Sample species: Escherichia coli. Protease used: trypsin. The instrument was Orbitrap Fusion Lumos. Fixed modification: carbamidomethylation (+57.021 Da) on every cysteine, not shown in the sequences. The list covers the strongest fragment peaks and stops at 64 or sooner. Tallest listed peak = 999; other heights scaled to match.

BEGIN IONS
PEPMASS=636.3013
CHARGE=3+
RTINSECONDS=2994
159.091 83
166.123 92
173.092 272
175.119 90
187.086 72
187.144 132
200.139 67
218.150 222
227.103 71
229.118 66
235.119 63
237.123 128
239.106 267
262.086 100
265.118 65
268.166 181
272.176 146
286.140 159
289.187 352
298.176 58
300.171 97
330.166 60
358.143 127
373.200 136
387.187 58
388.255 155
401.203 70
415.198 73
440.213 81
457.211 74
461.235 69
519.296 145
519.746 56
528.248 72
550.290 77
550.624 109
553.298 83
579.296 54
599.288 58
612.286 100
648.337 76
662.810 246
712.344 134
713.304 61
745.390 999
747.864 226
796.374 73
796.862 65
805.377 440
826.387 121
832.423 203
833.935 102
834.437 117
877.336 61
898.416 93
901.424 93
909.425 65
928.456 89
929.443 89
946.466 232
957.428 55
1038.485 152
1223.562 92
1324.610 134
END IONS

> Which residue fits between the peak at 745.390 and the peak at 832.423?
Gap: 87.033 | Match: serine (S) | Residue mass: 87.032

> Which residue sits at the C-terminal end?
Lysine, written K.

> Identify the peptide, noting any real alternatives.
* ATIDGLENM(+15.99)NSPEMVAAK (high, 99%)

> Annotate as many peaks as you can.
{"745.390": "y7", "289.187": "y3", "173.092": "b2", "946.466": "y9", "218.150": "y2", "832.423": "y8", "268.166": "b3-H2O", "286.140": "internal IDG", "388.255": "y4", "519.296": "y5", "373.200": "y7++", "358.143": "internal PEM", "262.086": "internal NM(+15.99)", "928.456": "y9-H2O", "929.443": "y9-NH3", "553.298": "b6-H2O", "440.213": "b5-H2O", "648.337": "y6", "457.211": "internal PEMV", "528.248": "internal PEMVA", "227.103": "internal PE", "401.203": "b4", "200.139": "y2-H2O", "229.118": "internal ID", "909.425": "y17-H2O++", "330.166": "internal TID", "599.288": "internal PEMVAA", "387.187": "internal TIDG"}

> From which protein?
Small ribosomal subunit protein uS5 (rpsE, P0A7W3), residues 139 to 156.

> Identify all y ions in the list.
y2, y3, y4, y5, y6, y7, y8 and y9.

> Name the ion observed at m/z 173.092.
m/z 173.092 is assigned as b2, that is, the first 2 residues (AT), charge 1+.

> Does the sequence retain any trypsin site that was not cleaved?
No site was missed.